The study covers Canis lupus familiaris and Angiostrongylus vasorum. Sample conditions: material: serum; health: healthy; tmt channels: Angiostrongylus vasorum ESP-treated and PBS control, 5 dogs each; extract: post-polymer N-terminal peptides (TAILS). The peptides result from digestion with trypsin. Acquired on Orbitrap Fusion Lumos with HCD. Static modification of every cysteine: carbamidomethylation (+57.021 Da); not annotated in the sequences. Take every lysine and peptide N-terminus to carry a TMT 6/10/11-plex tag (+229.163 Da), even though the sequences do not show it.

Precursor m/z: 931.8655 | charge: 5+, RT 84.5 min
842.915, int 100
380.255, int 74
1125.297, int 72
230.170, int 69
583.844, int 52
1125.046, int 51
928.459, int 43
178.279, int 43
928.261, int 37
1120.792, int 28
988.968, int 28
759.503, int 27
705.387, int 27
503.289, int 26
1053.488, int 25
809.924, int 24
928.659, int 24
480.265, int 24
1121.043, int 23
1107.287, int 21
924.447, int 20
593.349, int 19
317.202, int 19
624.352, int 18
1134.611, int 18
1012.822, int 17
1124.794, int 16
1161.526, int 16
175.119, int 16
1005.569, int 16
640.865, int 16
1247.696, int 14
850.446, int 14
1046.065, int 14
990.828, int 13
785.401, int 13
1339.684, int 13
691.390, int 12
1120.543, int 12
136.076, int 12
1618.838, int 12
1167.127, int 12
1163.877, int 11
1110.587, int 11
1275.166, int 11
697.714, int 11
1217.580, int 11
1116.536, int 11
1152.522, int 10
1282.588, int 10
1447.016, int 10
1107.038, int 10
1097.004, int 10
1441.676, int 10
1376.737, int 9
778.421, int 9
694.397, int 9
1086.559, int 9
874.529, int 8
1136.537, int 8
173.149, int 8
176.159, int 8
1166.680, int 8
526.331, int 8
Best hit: SYITKDDECDYEESELEKDNQELEMDLKNR (firm)
Modified residues: only the fixed ones | Elemental formula: C186[13C]16H320N44[15N]4O72S2 | Calculated mass: 4654.2714 Da | Mass error: +4.2 ppm | Matched intensity: 53% | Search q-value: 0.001 | Observed mass: 4654.291 Da | Residues the ladder does not order: D7-D10, Y11-E12, S14-E15, K18-D19, N20-Q21, L27-N29
Identified fragments: 380.26 y4^2, 230.17 tag ion, 583.84 b6^2, 928.46 precursor-NH3^5, 928.26 precursor-H2O^5, 759.50 y4, 503.29 y6^2, 809.92 y11^2, 928.66 precursor-NH3^5 iso1, 480.27 b2, 593.35 b3, 317.20 b1, 624.35 y8^2, 1134.61 y7, 175.12 y1, 1005.57 y6, 1247.70 y8, 850.45 y17^3, 1046.07 y13^2, 990.83 y20^3, 1339.68 y18^2, 136.08 immonium Y, 1618.84 y11, 1167.13 y15^2, 1163.88 y24^3, 1110.59 y14^2, 1275.17 y17^2, 697.71 y13^3, 1217.58 b24^3, 1376.74 y9, 778.42 y15^3, 694.40 b4, 874.53 y5, 1166.68 b6, 526.33 b5^2